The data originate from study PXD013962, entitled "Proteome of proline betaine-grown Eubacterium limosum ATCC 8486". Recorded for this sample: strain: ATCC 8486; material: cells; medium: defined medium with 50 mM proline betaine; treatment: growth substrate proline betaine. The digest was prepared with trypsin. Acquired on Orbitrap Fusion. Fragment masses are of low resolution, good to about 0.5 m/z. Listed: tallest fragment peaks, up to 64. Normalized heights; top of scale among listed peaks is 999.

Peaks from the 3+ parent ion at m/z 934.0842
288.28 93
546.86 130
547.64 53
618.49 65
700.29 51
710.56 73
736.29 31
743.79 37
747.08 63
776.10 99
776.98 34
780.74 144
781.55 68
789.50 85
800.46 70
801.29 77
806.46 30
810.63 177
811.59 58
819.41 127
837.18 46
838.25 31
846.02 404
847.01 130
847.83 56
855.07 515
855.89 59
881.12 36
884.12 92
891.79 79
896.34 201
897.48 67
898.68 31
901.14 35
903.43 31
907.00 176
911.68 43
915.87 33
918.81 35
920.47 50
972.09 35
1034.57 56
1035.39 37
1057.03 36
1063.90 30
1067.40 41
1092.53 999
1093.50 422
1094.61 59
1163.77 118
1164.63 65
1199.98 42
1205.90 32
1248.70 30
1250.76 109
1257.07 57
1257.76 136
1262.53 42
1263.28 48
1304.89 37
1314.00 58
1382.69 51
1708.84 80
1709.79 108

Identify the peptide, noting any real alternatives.
LYDYIHDNPQC[Carbamidomethyl]MSAPVDYTNDIR
Estimated probability: 0.99

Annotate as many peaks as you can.
y2 288.28
y5 618.49
y7 896.34
y9 1092.53
y9++ 546.86
y10 1163.77
y11 1250.76
y15++ 884.12
y18++ 1067.40
b7 920.47
b8 1034.57
b11++ 710.56
b12++ 776.10
b13++ 819.41
b14 1708.84
b14++ 855.07
b21++ 1257.07
b22++ 1314.00
b13-H2O++ 810.63
b14-H2O++ 846.02
y7 isotope 897.48
b8 isotope 1035.39
y9 isotope 1093.50
y10 isotope 1164.63

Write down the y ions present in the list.
y2, y5, y7, y9, y10, y11, y15 and y18.

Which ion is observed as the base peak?
That's y9 at m/z 1092.53, in other words the last 9 residues (PVDYTNDIR), charge 1+.